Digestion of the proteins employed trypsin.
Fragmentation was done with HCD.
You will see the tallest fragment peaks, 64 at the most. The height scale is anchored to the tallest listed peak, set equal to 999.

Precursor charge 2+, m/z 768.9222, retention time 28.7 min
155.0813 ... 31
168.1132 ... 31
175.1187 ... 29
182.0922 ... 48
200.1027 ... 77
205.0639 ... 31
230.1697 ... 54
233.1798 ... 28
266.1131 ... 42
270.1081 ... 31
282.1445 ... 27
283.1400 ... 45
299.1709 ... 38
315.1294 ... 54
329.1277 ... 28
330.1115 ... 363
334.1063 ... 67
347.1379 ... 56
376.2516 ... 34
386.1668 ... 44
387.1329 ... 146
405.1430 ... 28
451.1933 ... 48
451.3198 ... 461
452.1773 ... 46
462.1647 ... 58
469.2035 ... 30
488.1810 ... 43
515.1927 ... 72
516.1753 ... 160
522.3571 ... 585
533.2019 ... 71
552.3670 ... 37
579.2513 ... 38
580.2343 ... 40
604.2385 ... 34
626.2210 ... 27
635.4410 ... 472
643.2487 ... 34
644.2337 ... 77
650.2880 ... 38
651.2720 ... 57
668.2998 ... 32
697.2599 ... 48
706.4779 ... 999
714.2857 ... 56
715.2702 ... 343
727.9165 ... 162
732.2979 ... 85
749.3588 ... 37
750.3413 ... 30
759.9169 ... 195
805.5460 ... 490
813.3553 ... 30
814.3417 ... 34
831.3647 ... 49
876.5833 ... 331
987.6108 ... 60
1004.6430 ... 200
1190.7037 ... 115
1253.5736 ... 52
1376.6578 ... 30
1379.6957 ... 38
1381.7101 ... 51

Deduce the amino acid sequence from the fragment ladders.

The neutral mass calculated from the precursor m/z 768.9222 and charge 2+ is 1535.830 Da.

The y-ion series, read from the C-terminus, with a start of 19.018 (water plus a proton):
y1 451.3198: +432.3020 = K(+304.21)
y2 522.3571: +71.0373 = A
y3 635.4410: +113.0839 = L/I
y4 706.4779: +71.0369 = A
y5 805.5460: +99.0681 = V
y6 876.5833: +71.0373 = A
y7 1004.6430: +128.0597 = Q
y? 1190.7037: +186.0607 = a gap consistent with W, or A + D, or E + G
From the final y ion to the full peptide (MH+): 346.13 = an open gap

b ions in order from the N-terminus, measured from a proton (1.007):
b2 200.1027: +199.0954 = a gap consistent with A + Q
b3 347.1379: +147.0352 = M(+15.99)
b? 533.2019: +186.0640 = a gap consistent with W, or A + D, or E + G
b? 732.2979: +199.0960 = a gap consistent with A + Q
b? 831.3647: +99.0668 = V

So far the sequence reads <199.0954>M[Oxidation]<186.0640>QAVALAK[TMTpro], with masses in place of the unread parts. Leu and Ile weigh the same, so both are written L.

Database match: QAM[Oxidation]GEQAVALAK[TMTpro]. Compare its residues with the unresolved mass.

199.0954: QA, 199.096 by calculation
186.0640: GE, 186.064 by calculation
Calculated mass 1535.830 Da; observed 1535.830 Da.

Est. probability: 99%
Interpreted peaks: 182.0922 -> b(2)-H2O, 200.1027 -> b(2), 205.0639 -> M[Oxidation]G internal, 283.1400 -> b(3)-CH4SO, 299.1709 -> QAV internal, 315.1294 -> GEQ internal, 329.1277 -> b(3)-H2O, 330.1115 -> b(3)-NH3, 334.1063 -> M[Oxidation]GE internal, 347.1379 -> b(3), 386.1668 -> GEQA internal, 387.1329 -> b(4)-NH3, 405.1430 -> AM[Oxidation]GE internal, 451.3198 -> y(1), 462.1647 -> M[Oxidation]GEQ internal, 469.2035 -> b(5)-CH4SO, 515.1927 -> b(5)-H2O, 516.1753 -> b(5)-NH3, 522.3571 -> y(2), 533.2019 -> b(5), 635.4410 -> y(3), 643.2487 -> b(6)-H2O, 644.2337 -> b(6)-NH3, 668.2998 -> b(7)-CH4SO, 706.4779 -> y(4), 714.2857 -> b(7)-H2O, 715.2702 -> b(7)-NH3, 732.2979 -> b(7), 759.9169 -> p-H2O 2+, 805.5460 -> y(5), 813.3553 -> b(8)-H2O, 814.3417 -> b(8)-NH3, 831.3647 -> b(8), 876.5833 -> y(6), 987.6108 -> y(7)-NH3, 1004.6430 -> y(7), 1190.7037 -> y(9)